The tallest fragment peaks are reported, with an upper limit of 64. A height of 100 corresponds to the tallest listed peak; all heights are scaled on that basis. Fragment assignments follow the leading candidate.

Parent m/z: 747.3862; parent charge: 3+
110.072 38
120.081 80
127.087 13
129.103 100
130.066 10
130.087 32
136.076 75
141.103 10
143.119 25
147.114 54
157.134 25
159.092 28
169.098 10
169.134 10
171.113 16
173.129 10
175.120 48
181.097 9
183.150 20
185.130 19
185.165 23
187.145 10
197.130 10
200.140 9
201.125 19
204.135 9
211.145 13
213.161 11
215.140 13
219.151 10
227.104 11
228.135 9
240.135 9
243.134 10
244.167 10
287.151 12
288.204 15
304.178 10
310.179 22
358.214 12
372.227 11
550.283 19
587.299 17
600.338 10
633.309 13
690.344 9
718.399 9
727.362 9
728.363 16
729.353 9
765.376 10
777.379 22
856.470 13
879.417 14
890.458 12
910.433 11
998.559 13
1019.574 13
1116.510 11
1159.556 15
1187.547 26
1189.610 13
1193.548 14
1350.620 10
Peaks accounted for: [(175.120, "y1"), (185.165, "a2"), (777.379, "y7"), (1189.610, "y11"), (890.458, "y8"), (213.161, "b2"), (765.376, "y15++"), (690.344, "y6")]
Interpretation: VLPSGGISADGPPTTLSETGIDR [fairly confident]
Formula: C95H158N26O36; Calculated mass: 2239.1332 Da; Mass error: +1.6 ppm; Intensity explained: 12%; Cleavages seen: 7 of 22; Order taken from the database: V1-L2, P3-S8, A9-P12, P13-T15, E18-D22

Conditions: Proteins were cut into peptides with trypsin. Fragmented using HCD.